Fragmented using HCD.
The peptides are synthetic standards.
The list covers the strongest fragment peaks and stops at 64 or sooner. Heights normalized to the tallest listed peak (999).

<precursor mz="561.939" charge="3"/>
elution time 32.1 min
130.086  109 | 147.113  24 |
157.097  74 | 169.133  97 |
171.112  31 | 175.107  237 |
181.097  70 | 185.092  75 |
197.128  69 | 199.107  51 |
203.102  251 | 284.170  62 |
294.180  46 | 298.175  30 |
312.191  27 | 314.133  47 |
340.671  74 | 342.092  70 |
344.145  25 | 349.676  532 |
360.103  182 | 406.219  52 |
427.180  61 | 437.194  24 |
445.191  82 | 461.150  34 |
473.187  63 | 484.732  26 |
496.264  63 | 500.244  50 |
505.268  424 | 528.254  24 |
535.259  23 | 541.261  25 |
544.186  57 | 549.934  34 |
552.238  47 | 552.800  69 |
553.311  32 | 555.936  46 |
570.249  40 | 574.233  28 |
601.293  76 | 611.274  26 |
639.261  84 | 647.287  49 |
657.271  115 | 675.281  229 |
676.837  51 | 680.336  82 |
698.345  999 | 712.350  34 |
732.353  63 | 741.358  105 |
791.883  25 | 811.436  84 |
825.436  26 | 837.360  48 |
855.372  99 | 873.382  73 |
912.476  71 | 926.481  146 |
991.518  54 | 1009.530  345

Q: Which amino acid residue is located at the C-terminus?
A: Lysine (K)

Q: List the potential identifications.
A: TTEDDIPTLPTSEHK (very strong)

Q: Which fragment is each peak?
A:
y1: 147.113
y2: 284.170
y4: 500.244
y5: 601.293
y6: 698.345
y6(2+): 349.676
y7: 811.436
y7(2+): 406.219
y8: 912.476
y9: 1009.530
y9(2+): 505.268
y12(2+): 676.837
y13(2+): 741.358
y14(2+): 791.883
y14(3+): 528.254
b2: 203.102
b6: 675.281
b8: 873.382
y1-17: 130.086
y6-18: 680.336
y6-18(2+): 340.671
y9-18: 991.518
y9-18(2+): 496.264
y10-18(2+): 552.800
y13-18(2+): 732.353
b2-18: 185.092
b3-18: 314.133
b5-18: 544.186
b6-18: 657.271
b8-18: 855.372
a2: 175.107
a6: 647.287
precursor-18(3+): 555.936
int PT-28: 171.112
int PT-18: 181.097
int PT: 199.107
int IPT-18: 294.180
int IPT: 312.191
int EDD-18: 342.092
int DDI: 344.145
int EDD: 360.103
int TEDD: 461.150
int EDDI: 473.187
int PTSEH: 552.238